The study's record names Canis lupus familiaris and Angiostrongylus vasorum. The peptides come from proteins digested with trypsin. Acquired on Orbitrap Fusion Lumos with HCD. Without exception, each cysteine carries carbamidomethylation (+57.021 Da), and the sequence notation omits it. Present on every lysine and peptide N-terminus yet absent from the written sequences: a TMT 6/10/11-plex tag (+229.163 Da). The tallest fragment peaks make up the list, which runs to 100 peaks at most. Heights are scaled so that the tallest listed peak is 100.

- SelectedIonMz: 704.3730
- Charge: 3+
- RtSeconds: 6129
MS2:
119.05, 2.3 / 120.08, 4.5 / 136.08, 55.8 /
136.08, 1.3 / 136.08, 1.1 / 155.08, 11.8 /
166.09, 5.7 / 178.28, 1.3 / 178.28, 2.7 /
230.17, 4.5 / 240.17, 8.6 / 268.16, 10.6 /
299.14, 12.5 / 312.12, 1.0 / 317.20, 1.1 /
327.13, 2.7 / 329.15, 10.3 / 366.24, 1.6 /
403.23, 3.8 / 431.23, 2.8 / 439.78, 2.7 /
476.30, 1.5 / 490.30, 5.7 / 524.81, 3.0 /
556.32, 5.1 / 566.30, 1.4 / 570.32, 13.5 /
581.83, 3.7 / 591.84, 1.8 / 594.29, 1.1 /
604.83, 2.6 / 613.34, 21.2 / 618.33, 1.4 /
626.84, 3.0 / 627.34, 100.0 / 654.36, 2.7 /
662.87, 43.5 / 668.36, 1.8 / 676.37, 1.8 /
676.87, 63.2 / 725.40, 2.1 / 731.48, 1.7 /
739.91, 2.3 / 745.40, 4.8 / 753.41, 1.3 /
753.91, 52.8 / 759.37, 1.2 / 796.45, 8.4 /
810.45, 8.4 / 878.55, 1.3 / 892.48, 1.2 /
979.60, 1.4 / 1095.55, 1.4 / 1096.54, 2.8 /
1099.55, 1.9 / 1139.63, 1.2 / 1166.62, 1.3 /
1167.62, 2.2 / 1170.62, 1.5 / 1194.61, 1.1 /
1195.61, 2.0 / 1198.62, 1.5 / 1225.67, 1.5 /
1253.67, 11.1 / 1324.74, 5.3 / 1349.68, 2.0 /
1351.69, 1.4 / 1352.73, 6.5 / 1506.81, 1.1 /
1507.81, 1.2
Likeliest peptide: SGKFTCNVPGIYYF
Est. probability: 0.99
Chemical formula: C94[13C]8H149N19[15N]2O25S
Calculated monoisotopic mass: 2110.0963 Da
Error: +0.4 ppm
Termini: one end was not made by the enzyme
Order not shown by the fragments: G2-K3
Matched peaks:
y1	166.09
y2	329.15
y6	759.37
b1	317.20
b3	731.48
b3 2+	366.24
b4	878.55
b4 2+	439.78
b5	979.60
b5 2+	490.30
b6	1139.63
b6 2+	570.32
b7	1253.67
b7 2+	627.34
b8	1352.73
b8 2+	676.87
b9 2+	725.40
b10	1506.81
b10 2+	753.91
b11 2+	810.45
b7-H2O 2+	618.33
b8-NH3 2+	668.36
b10-NH3 2+	745.40
a7	1225.67
a8	1324.74
internal-PG	155.08
internal-PGI	268.16
internal-YY-CO	299.14
internal-YY	327.13
internal-PGIY	431.23
internal-PGIYY	594.29
immonium F	120.08
immonium Y	136.08
whole tag	230.17
b10 isotope	1507.81